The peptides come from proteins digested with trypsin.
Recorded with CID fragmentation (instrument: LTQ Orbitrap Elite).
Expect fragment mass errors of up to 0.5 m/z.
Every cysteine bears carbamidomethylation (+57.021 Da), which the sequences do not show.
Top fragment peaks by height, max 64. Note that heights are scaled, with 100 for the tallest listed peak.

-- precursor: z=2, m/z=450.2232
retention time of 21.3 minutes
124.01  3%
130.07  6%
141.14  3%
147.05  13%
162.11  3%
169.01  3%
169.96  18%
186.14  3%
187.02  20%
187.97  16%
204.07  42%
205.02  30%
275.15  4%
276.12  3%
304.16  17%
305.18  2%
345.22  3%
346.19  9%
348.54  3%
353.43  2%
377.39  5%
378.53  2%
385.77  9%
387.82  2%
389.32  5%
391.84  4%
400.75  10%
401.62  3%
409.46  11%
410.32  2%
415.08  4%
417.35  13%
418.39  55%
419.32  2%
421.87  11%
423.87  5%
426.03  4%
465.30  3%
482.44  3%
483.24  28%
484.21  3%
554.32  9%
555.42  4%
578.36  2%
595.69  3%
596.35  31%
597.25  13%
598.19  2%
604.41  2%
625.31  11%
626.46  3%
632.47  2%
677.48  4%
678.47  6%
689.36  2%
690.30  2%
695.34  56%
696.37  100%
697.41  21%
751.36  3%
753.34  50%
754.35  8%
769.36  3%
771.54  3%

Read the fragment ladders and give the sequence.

Precursor m/z 450.2232 at 2+ works out to 898.432 Da neutral mass.

The y series goes from the C-terminus, and its starting value is water plus a proton (19.018):
y1 147.05: +128.03 = K/Q
y2 204.07: +57.02 = G
y3 275.15: +71.08 = A
y4 346.19: +71.04 = A
y5 483.24: +137.05 = H
y6 596.35: +113.11 = L/I
y7 695.34: +98.99 = V
Mass difference, last y ion to MH+: 204.10 = a gap that could be F + G, or G + M(+15.99)

b series (read from the N-terminus; start 1.007, a proton):
b ion 304.16: +303.15 = a gap that could be F + R, or M(+15.99) + R
b ion 417.35: +113.19 = L/I
b ion 554.32: +136.97 = H
b ion 625.31: +70.99 = A
b ion 696.37: +71.06 = A
b ion 753.34: +56.97 = G
Step from the last b ion to MH+ less water: 128.09 = K/Q

From these steps alone: {204.10}VLHAAG(K/Q). L is written for L/I.

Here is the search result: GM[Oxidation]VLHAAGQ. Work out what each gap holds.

204.10 Da is GM[Oxidation], whose residues add up to 204.057.
Whole peptide: calculated 898.433 Da, measured 898.432.

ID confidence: 0.99
Assigned peaks: 130.07 -> y1-NH3 | 147.05 -> y1 | 186.14 -> y2-H2O | 187.02 -> b2-H2O | 204.07 -> y2 | 275.15 -> y3 | 304.16 -> b3 | 346.19 -> y4 | 417.35 -> b4 | 421.87 -> y8²⁺ | 483.24 -> y5 | 484.21 -> y5 isotope | 554.32 -> b5 | 555.42 -> b5 isotope | 578.36 -> y6-H2O | 596.35 -> y6 | 597.25 -> y6 isotope | 625.31 -> b6 | 626.46 -> b6 isotope | 695.34 -> y7 | 696.37 -> b7 | 697.41 -> b7 isotope | 753.34 -> b8 | 754.35 -> b8 isotope